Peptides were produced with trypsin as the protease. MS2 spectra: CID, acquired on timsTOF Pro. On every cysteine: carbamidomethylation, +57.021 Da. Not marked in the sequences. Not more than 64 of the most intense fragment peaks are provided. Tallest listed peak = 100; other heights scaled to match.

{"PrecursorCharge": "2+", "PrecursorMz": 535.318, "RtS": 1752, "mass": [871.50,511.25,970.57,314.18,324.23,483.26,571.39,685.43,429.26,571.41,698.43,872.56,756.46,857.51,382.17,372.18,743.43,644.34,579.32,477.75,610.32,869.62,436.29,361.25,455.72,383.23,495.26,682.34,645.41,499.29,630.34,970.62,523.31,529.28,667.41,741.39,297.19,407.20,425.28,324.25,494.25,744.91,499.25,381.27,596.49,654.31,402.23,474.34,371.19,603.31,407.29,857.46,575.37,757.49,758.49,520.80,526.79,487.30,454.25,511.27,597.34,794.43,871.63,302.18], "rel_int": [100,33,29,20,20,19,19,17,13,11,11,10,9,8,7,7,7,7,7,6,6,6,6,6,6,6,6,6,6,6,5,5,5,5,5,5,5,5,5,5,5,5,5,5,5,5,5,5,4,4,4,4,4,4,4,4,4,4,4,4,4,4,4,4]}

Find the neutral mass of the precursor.
1068.621 Da, which is the difference m/z − 1.00728 multiplied by 2.

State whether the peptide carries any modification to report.
Modifications to report: none.

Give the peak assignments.
b3 at 314.18, internal PLI at 324.23, y3 at 361.25, internal PLIT at 425.28, y4 at 474.34, b5 at 499.25, y5 at 571.39, y6 at 685.43, y7 at 756.46, y8 at 871.50, y9 at 970.57

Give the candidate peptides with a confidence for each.
VVDANPLITK
Probability correct: 99%

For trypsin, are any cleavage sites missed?
No, none.

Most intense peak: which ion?
m/z: 871.50 | Ion: y8 | Description: the last 8 residues (DANPLITK), charge 1+

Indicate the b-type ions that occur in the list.
b3 and b5.

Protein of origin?
F-box protein SKIP28 (SKIP28, Q9ZU90), residues 102 to 111 (shared; other genes: 3).